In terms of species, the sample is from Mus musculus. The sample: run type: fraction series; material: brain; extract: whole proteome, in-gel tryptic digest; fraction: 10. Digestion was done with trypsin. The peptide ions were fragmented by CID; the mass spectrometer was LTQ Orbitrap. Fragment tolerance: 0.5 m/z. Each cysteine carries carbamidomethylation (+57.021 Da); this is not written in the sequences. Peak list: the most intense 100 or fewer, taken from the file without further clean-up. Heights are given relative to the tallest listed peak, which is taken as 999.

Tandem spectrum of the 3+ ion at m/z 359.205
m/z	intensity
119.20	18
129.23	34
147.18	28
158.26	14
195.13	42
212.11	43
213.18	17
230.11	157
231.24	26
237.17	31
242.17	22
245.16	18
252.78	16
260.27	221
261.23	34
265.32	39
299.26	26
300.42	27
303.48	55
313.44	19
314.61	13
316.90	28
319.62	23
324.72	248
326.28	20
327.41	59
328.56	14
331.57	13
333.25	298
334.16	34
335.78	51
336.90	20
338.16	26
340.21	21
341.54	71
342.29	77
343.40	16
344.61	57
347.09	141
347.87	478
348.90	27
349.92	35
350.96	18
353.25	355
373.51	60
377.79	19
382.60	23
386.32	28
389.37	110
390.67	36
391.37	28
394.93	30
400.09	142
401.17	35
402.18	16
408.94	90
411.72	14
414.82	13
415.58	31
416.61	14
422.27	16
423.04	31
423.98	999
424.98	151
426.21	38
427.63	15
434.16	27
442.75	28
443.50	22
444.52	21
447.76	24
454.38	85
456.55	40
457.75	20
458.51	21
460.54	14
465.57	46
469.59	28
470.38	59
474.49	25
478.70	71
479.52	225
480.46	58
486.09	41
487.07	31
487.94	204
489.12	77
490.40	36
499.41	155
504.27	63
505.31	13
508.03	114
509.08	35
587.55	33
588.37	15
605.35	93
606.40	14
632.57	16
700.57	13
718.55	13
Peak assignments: no ion series assigned
Putative peptide: not identified
Neutral mass: 1074.593 Da